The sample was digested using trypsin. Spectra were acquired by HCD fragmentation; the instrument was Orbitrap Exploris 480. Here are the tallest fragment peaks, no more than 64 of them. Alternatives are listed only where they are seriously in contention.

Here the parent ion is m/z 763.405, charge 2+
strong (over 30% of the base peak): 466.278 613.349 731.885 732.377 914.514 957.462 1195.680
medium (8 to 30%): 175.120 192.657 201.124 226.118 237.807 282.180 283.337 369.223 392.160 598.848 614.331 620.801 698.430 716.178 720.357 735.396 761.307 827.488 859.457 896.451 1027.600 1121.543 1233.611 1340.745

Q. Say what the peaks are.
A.
m/z 175.120: y1
m/z 201.124: int LS
m/z 369.223: y3
m/z 466.278: y4
m/z 613.349: y5
m/z 827.488: y7
m/z 914.514: y8
m/z 1027.600: y9
m/z 1195.680: y11

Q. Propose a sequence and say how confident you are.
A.
1. EGGSPALSTLFPPPR | 0.99